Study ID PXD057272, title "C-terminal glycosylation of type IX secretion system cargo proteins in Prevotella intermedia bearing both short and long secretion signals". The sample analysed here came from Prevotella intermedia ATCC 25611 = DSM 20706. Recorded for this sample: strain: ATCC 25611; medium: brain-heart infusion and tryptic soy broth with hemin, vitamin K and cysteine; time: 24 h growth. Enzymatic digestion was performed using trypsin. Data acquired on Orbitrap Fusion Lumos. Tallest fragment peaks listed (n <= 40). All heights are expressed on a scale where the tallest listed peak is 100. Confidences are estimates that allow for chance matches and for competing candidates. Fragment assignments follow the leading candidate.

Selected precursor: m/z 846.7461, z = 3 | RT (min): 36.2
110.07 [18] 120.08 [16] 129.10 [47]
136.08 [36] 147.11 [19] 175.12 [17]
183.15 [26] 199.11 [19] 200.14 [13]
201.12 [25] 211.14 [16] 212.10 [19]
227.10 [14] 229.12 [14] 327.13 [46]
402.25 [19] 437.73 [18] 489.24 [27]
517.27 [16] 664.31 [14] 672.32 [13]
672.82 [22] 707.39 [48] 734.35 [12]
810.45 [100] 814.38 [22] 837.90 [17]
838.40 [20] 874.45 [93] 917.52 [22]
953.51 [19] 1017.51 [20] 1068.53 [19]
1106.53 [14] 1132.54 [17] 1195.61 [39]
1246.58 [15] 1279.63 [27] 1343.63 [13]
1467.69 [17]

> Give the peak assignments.
810.45 = y7-CH4SO; 874.45 = y7; 707.39 = b6; 327.13 = DPN internal; 1195.61 = b10; 136.08 = Y immonium; 1279.63 = y11-CH4SO; 489.24 = PIYD internal; 183.15 = PI-CO internal; 917.52 = b8; 1017.51 = y8; 212.10 = PN internal; 402.25 = y3; 1068.53 = y9-CH4SO; 953.51 = y8-CH4SO; 110.07 = H immonium; 437.73 = y7 2+; 1132.54 = y9; 175.12 = y1; 517.27 = y4; 211.14 = PI internal; 1246.58 = y10; 664.31 = y5; 1343.63 = y11; 672.32 = y11 2+

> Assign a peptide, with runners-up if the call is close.
KHEIQAPIYDPNDE[Methyl]PLM[Oxidation]DNIR
ID confidence: probable, 90%
Alternatives: -

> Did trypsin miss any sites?
1, on the C-terminal side of K1.

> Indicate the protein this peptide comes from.
UDP-3-O-acyl-N-acetylglucosamine deacetylase (lpxC, A0A2A6EID3), residues 304 to 324; the same sequence is also encoded elsewhere (other genes: 1).